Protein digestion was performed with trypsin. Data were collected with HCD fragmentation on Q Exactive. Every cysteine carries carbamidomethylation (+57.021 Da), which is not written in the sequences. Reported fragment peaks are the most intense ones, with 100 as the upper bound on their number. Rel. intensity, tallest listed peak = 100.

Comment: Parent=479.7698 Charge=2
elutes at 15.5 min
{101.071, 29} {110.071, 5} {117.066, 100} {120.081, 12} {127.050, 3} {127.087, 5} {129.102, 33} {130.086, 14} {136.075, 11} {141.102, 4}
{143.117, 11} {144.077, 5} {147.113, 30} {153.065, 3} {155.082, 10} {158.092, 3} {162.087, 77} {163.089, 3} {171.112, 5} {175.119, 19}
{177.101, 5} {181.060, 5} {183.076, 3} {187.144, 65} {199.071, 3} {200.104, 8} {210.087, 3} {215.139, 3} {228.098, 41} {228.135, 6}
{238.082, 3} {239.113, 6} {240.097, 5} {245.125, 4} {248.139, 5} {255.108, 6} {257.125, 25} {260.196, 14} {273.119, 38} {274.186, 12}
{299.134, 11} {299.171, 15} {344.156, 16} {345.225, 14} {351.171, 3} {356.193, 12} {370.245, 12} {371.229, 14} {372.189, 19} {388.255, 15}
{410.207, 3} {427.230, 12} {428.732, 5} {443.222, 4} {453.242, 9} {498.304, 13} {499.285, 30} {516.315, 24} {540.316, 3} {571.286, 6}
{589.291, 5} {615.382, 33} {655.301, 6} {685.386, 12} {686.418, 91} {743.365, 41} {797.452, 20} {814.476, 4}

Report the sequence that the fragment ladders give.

Precursor: m/z 479.7698; charge: 2+; neutral mass: 957.525 Da.

y series, C-terminal residue first, counted from water plus a proton (19.018):
y1 147.113: +128.095 = K
y2 260.196: +113.083 = L/I
y3 388.255: +128.059 = Q
y4 516.315: +128.060 = Q
From the final y ion to the whole peptide (MH+): 442.22 = residues left unassigned

b ladder, read from the N-terminal end, beginning with a proton (1.007):
b(n) 372.189: +371.182 = residues left unassigned
b(n) 443.222: +71.033 = A
b(n) 571.286: +128.064 = Q
Spacing between the final b ion and MH+ minus water: 369.24 = residues left unassigned

That gives [371.182 Da]AQQLK; these steps do not settle the rest. Read L as L or I.

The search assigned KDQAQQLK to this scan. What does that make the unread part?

371.182: KDQ, 371.180 by calculation
Whole peptide: calculated 957.524 Da, measured 957.525.

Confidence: almost certain
Fragment ions:
147.113  y1
260.196  y2
388.255  y3
516.315  y4
372.189  b3
443.222  b4
571.286  b5
129.102  y1-H2O
130.086  y1-NH3
370.245  y3-H2O
371.229  y3-NH3
498.304  y4-H2O
499.285  y4-NH3
101.071  imm Q